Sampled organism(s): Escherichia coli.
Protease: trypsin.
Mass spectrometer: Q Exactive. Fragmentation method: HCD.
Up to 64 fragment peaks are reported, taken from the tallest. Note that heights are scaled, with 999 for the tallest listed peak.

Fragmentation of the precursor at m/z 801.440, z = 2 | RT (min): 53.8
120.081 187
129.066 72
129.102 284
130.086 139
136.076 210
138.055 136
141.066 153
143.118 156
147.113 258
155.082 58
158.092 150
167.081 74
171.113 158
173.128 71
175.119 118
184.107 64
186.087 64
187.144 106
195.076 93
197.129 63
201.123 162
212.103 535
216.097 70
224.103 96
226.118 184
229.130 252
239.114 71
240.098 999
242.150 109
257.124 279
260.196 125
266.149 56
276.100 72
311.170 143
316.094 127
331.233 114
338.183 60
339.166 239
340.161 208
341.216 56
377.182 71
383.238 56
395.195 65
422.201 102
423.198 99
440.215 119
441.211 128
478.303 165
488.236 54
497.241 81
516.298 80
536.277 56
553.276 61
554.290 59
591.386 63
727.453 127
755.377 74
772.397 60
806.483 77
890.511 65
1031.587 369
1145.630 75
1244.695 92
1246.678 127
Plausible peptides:
#1 (cam)-QAVTNPQNTLFAIK, probability 35%
Observed mass: 1600.865 Da
Ions assigned:
* 147.113 = y1
* 260.196 = y2
* 331.233 = y3
* 478.303 = y4
* 591.386 = y5
* 806.483 = y7
* 1031.587 = y9
* 516.298 = y9++
* 1145.630 = y10
* 1246.678 = y11
* 186.087 = b1
* 257.124 = b2
* 129.102 = y1-H2O
* 130.086 = y1-NH3
* 239.114 = b2-H2O
* 240.098 = b2-NH3
* 338.183 = b3-H2O
* 339.166 = b3-NH3
* 440.215 = b4-NH3
* 553.276 = b5-H2O
* 158.092 = a1
* 229.130 = a2
* 143.118 = AV-CO internal
* 171.113 = AV internal
* 173.128 = VT-CO internal
* 184.107 = NP-CO internal
* 201.123 = VT internal
* 212.103 = NP internal
* 216.097 = TN internal
* 226.118 = PQ internal
* 340.161 = NPQ internal
* 441.211 = TNPQ internal
* 554.290 = PQNTL internal
* 120.081 = Imm-F